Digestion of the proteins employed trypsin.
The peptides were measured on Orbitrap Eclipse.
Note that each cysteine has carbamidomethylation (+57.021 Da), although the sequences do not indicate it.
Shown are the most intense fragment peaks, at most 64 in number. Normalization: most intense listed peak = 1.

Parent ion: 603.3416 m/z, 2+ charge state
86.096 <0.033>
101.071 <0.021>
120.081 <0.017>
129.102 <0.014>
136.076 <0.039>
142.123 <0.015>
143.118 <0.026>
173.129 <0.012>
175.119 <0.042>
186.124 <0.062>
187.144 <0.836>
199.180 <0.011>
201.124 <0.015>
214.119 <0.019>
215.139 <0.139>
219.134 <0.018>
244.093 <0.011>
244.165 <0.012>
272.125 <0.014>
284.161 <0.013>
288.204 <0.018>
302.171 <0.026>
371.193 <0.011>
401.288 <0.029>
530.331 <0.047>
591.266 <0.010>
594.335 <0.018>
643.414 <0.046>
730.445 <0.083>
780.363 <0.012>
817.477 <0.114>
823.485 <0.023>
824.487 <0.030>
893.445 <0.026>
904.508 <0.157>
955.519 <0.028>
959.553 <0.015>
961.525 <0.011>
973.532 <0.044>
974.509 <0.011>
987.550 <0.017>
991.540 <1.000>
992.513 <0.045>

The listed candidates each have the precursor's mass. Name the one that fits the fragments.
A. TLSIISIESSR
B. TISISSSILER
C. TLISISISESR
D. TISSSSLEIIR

TISSSSLEIIR, choice D. b and y ions matched: 5 for A, 6 for B, 3 for C and 11 for D.

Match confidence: 99%
Labelled peaks:
y(1)	175.119
y(2)	288.204
y(3)	401.288
y(4)	530.331
y(5)	643.414
y(6)	730.445
y(7)	817.477
y(8)	904.508
y(9)	991.540
b(2)	215.139
b(3)	302.171
y(9)-18	973.532
y(9)-17	974.509
b(3)-18	284.161
b(4)-18	371.193
a(2)	187.144
precursor-18^2+	594.335
int(IS-28)	173.129
int(IS)	201.124
immonium L/I	86.096